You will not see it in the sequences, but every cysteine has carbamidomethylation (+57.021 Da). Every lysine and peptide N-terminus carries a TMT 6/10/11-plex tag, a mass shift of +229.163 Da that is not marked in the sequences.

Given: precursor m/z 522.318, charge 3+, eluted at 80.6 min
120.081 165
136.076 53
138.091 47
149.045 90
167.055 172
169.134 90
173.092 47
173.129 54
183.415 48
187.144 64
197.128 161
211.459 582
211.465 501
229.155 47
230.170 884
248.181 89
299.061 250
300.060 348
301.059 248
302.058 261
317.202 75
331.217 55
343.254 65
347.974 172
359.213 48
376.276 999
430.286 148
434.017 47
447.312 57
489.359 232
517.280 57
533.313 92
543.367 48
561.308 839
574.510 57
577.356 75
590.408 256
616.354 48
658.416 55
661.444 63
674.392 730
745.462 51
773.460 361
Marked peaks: 376.28 y1, 489.36 y2, 590.41 y3, 661.44 y4, 331.22 b1, 561.31 b3, 674.39 b4, 773.46 b5, 533.31 a3, 745.46 a5, 173.09 internal-AT, 230.17 tag ion
Suggested sequence: TTELVMATLK - 0.99
Intensity explained: 52%
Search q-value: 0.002
Species: Mus musculus

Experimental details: The sample analysed here came from Mus musculus. Sample conditions: material: liver. Digested with trypsin. The experiment used Q Exactive HF as its mass spectrometer.